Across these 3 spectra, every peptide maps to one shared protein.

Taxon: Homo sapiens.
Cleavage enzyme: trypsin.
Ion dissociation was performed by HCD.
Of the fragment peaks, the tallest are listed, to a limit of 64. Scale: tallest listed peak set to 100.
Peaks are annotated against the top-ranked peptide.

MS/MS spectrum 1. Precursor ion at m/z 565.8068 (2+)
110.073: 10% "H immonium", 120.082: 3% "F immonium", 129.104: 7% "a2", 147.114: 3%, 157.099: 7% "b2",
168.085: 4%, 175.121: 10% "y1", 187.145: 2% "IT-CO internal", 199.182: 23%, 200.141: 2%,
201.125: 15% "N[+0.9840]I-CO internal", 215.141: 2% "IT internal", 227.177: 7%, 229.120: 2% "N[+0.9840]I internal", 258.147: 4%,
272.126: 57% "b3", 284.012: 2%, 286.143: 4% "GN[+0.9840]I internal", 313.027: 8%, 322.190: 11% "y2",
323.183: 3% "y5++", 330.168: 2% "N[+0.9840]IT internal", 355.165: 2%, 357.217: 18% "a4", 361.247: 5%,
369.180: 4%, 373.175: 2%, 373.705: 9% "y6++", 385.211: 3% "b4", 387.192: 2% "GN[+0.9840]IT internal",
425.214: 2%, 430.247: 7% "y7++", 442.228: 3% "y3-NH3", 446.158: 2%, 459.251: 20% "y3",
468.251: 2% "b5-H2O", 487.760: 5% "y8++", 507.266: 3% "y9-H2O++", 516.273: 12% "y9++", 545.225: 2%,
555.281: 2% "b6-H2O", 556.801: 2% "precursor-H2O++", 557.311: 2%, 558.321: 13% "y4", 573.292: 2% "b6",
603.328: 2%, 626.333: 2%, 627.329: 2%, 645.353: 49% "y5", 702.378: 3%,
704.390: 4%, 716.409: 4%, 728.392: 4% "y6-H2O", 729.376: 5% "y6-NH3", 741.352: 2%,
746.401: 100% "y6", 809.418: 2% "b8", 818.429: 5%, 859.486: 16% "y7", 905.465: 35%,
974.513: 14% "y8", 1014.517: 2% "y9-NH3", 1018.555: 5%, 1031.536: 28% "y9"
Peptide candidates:
- VGN[+0.9840]ITSVHFR | near certain, 99%

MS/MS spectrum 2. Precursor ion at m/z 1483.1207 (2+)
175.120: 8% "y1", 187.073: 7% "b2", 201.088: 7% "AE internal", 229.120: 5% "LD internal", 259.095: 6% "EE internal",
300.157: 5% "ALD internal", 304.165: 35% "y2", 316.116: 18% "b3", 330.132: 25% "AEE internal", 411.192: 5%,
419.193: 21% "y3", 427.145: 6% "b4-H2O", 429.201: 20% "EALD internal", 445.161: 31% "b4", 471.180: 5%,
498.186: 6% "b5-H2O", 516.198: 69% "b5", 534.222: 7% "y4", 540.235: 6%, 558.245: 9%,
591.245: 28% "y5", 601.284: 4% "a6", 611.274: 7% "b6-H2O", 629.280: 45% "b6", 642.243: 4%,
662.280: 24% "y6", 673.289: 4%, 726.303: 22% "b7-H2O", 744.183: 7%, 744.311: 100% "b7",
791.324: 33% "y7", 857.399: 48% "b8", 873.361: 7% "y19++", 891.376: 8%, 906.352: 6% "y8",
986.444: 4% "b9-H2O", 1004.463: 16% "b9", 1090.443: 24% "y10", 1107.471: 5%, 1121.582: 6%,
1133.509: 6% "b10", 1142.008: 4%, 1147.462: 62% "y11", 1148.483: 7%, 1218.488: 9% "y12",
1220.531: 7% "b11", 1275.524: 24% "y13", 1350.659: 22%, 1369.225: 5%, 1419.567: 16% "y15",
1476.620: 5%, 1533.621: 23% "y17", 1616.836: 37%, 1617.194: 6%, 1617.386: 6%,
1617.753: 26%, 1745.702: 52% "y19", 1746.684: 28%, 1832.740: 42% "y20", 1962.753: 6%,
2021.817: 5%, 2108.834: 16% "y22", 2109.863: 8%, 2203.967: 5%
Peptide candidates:
- DAEEALDIFESPDGGGSGAGPSDEAGDDER | near certain, 99%

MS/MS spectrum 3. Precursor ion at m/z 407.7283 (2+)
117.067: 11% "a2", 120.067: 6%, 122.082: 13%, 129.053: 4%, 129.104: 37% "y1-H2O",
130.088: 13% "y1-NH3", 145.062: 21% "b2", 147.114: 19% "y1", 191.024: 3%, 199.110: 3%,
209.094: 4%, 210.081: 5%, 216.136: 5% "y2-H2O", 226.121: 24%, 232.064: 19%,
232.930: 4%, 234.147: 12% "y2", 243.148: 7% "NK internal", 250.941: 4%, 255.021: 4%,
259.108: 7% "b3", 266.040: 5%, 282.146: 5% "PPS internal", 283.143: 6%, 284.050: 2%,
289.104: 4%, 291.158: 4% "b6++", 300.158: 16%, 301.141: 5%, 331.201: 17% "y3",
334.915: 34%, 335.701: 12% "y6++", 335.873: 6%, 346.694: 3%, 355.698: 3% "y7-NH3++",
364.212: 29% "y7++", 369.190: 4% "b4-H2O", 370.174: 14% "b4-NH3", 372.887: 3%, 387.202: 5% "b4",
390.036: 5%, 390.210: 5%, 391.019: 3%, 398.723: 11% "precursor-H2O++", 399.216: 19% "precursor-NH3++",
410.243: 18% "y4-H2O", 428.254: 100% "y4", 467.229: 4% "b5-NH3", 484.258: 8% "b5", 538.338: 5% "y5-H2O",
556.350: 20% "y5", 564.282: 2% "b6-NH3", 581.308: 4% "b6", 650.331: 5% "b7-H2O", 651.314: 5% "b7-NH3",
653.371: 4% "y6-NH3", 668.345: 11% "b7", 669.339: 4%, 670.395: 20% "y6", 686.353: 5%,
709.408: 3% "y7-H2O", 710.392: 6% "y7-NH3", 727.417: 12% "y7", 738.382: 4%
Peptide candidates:
- SGNKPPSK | near certain, 99%

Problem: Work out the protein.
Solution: Voltage-gated potassium channel KCNC4 (KCNC4, Q03721).

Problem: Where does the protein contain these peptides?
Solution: SGNKPPSK (15-22), DAEEALDIFESPDGGGSGAGPSDEAGDDER (153-182), VGNITSVHFR (263-272).

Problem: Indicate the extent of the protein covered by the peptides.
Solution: The sequence coverage is 48 of 635 residues, equal to 8%.